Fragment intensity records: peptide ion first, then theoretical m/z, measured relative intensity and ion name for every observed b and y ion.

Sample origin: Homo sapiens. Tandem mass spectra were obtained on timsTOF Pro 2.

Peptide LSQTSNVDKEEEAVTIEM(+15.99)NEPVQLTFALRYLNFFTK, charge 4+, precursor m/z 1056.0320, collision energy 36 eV
• 1101.0913;100 y18++
• 1174.6090;88 y19++
• 872.9336;61 b16++
• 816.3916;60 b15++
• 937.4549;60 b17++
• 1530.7281;59 b14+
• 1239.1304;57 y20++
• 765.8677;57 b14++
• 979.5486;56 y16++
• 1044.0698;56 y17++
• 1132.5154;55 b20++
• 730.3730;54 b7+
• 716.3336;46 b13++
• 1010.9726;44 b18++
• 1346.1962;37 y22++
• 631.3046;29 b6+
• 1295.6724;16 y21++
• 680.8150;11 b12++

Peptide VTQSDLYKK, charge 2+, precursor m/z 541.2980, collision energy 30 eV
• 881.4727;100 y7+
• 438.2711;54 y3+
• 935.4833;48 b8+
• 982.5204;41 y8+
• 551.3552;40 y4+
• 753.4141;38 y6+
• 644.3250;33 b6+
• 666.3821;26 y5+

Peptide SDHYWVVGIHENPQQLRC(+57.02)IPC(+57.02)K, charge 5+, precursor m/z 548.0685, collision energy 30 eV
• 689.2678;100 b5+
• 597.7881;90 b10++
• 662.3094;85 b11++
• 650.3367;73 y10++
• 404.1962;65 y3+
• 473.7517;64 y7++
• 537.7810;60 y8++
• 345.1375;59 b5++
• 840.4089;57 y13++
• 601.8102;54 y9++
• 833.4120;53 y6+
• 503.1885;52 b4+
• 788.3362;47 b6+
• 340.1252;45 b3+
• 529.2587;44 b9++
• 771.8794;39 y12++
• 944.4261;32 b8+
• 707.3581;28 y11++
• 307.1435;21 y2+
• 946.4961;20 y7+

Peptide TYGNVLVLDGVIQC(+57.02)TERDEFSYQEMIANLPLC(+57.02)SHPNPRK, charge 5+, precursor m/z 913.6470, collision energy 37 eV
• 808.9381;100 y14++
• 752.3961;45 y13++
• 1108.5680;43 y9+
• 265.1183;40 b2+
• 659.8561;34 y11++
• 748.4213;31 y6+
• 648.3351;30 b6+
• 603.3140;29 y10++
• 1280.6049;28 b22++
• 1155.5571;27 b20++
• 874.4584;26 y15++
• 1128.0566;26 y19++
• 1082.0229;24 b19++
• 747.4036;24 b7+
• 938.9797;23 y16++
• 1003.0090;23 y17++
• 716.8775;23 y12++
• 1409.1554;19 b24++
• 1199.0732;18 b21++
• 1131.6045;18 b11+
• 611.3624;17 y5+
• 535.2511;16 b5+
• 1032.5360;16 b10+
• 436.1827;13 b4+
• 975.5146;12 b9+
• 1344.6342;12 b23++

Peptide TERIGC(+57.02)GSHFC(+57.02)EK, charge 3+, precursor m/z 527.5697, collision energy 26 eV
• 557.3042;100 b5+
• 541.2131;94 y9++
• 499.7273;70 b9++
• 720.3134;59 y5+
• 387.1987;54 b3+
• 597.7552;51 y10++
• 583.2545;46 y4+
• 1024.3975;45 y8+
• 360.6603;37 y5++
• 774.3563;37 b7+
• 807.3454;17 y6+
• 998.4473;15 b9+
• 387.6818;6 b7++

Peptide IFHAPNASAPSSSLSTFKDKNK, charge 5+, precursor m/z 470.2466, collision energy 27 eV
• 584.3220;100 y10++
• 469.2558;85 b4+
• 419.7140;67 b8++
• 504.2776;61 y4+
• 484.2640;60 y8++
• 967.5207;59 y8+
• 316.6899;58 y5++
• 540.8060;56 y9++
• 627.8381;55 y11++
• 340.6794;53 b6++
• 632.3726;53 y5+
• 671.3541;53 y12++
• 838.4206;51 b8+
• 734.3650;44 b15++
• 751.3886;44 b7+
• 909.4577;42 b9+
• 779.4410;38 y6+
• 680.3515;37 b6+
• 389.2507;36 y3+
• 455.2325;31 b9++
• 634.3069;19 b13++
• 880.4887;17 y7+

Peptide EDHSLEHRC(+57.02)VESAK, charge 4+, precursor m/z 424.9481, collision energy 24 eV
• 493.7455;100 y8++
• 632.2804;83 b10++
• 696.8017;80 b11++
• 1004.4544;80 b8+
• 558.2667;73 y9++
• 711.2944;71 b6+
• 425.2160;66 y7++
• 614.8088;66 y10++
• 658.3248;60 y11++
• 305.1819;53 y3+
• 434.2245;53 y4+
• 469.1678;47 b4+

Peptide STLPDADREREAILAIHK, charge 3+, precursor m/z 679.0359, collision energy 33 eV
• 819.9259;100 b15++
• 761.4285;55 y13++
• 668.3964;53 y11++
• 284.1717;51 y2+
• 944.9974;46 b17++
• 867.4683;42 y15++
• 876.4680;31 b16++
• 1050.6418;31 y9+
• 514.2507;26 b5+
• 765.4981;18 y7+

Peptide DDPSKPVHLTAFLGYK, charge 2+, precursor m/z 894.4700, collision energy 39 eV
• 1049.5779;100 y9+
• 480.2816;80 y4+
• 1308.6583;78 b12+
• 415.1460;59 b4+
• 1245.6990;53 y11+
• 543.2409;42 b5+
• 698.3872;41 y6+
• 989.5051;34 b9+
• 1090.5527;29 b10+
• 627.3501;22 y5+
• 876.4210;13 b8+

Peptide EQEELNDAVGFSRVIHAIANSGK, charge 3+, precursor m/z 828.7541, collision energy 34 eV
• 700.3939;100 y13++
• 399.2169;80 y8++
• 476.2463;79 y5+
• 778.4388;79 y15++
• 728.9046;70 y14++
• 928.4923;66 y18++
• 258.1085;65 b2+
• 844.4179;60 b15++
• 589.3304;58 y6+
• 813.9573;55 y16++
• 1114.0769;53 y21++
• 516.1936;36 b4+
• 929.3847;32 b8+
• 1252.7120;30 y12+
• 858.3476;21 b7+

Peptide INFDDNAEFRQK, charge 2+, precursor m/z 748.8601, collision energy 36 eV
• 790.3366;100 b7+
• 490.2296;87 b4+
• 605.2566;77 b5+
• 778.4206;73 y6+
• 707.3835;72 y5+
• 228.1343;61 b2+
• 1122.5175;61 y9+
• 578.3409;55 y4+
• 1269.5858;53 y10+
• 892.4636;51 y7+
• 1007.4905;35 y8+
• 1383.6288;9 y11+

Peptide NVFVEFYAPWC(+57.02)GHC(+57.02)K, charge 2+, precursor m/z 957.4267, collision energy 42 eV
• 361.1870;100 b3+
• 944.3865;72 y7+
• 1015.4236;67 y8+
• 214.1186;58 b2+
• 460.2554;53 b4+
• 589.2980;53 b5+
• 899.4298;51 b7+
• 501.2238;49 y4+
• 661.2545;49 y5+
• 736.3665;44 b6+
• 970.4669;37 b8+
• 1553.6664;25 y12+
• 1178.4869;23 y9+
• 847.3338;17 y6+
• 1454.5980;13 y11+
• 1325.5554;6 y10+